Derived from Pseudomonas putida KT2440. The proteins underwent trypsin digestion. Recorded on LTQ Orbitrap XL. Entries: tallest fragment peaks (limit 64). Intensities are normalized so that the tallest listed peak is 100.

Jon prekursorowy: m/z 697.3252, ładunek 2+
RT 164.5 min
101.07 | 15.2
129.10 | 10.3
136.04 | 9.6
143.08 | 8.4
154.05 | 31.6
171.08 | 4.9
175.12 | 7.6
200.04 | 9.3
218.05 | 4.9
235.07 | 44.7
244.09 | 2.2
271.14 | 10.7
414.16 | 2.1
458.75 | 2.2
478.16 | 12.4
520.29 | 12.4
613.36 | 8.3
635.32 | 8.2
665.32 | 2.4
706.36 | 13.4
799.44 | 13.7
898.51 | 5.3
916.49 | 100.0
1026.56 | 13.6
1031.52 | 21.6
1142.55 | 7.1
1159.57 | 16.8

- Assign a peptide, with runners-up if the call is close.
  1) SM[Oxidation]QDPLADMLTR	0.99

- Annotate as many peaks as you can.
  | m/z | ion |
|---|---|
| 101.07 | Q immonium |
| 171.08 | b2-CH4SO |
| 175.12 | y1 |
| 235.07 | b2 |
| 244.09 | int. QD |
| 414.16 | b4-CH4SO |
| 458.75 | y8²⁺ |
| 478.16 | b4 |
| 520.29 | y4 |
| 635.32 | y5 |
| 665.32 | precursor-CH4SO²⁺ |
| 706.36 | y6 |
| 916.49 | y8 |
| 1031.52 | y9 |
| 1142.55 | y10-NH3 |
| 1159.57 | y10 |

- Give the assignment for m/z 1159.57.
  It is y10 at m/z 1159.57: the last 10 residues (QDPLADMLTR), charge 1+.

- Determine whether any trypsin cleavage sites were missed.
  Count: 0.